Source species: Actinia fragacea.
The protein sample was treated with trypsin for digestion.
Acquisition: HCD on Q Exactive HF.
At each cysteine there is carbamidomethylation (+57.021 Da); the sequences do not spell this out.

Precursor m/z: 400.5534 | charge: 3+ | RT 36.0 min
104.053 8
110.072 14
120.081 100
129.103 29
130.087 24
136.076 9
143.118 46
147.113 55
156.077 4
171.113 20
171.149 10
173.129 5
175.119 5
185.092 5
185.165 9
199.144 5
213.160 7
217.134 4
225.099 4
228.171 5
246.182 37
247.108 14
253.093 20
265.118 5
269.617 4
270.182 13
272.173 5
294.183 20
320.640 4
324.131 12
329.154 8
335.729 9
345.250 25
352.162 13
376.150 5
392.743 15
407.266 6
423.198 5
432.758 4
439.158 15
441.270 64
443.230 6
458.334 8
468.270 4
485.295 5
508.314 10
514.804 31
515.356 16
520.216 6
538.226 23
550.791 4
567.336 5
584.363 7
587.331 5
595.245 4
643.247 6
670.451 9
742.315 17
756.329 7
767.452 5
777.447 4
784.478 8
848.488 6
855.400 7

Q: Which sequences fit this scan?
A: VDHADFGLVVK
Assignment confidence: firm

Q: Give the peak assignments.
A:
120.081: imm F
147.113: y1
143.118: int(GL-CO)
246.182: y2
129.103: y1-H2O
345.250: y3
130.087: y1-NH3
538.226: b5
253.093: int(DH)
171.113: int(GL)
742.315: b7
515.356: y5
439.158: int(DHAD)
110.072: imm H
270.182: int(GLV)
352.162: b3
324.131: int(DHA)
171.149: int(VV-CO)
185.165: int(LV-CO)
458.334: y4
855.400: b8
213.160: int(LV)
848.488: y8
520.216: b5-H2O
423.198: b4
173.129: y3++
228.171: y2-H2O
199.144: int(VV)
269.617: b5++
550.791: y10++
225.099: int(DH-CO)
777.447: y7

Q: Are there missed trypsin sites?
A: Missed cleavages: none.

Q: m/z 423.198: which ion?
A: Ion: b4. m/z: 423.198. Corresponds to the first 4 residues (VDHA), charge 1+.

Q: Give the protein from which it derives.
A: Mucin-5AC-like (LOC116293413, A0A6P8HLS4, Actinia tenebrosa), residues 1420 to 1430.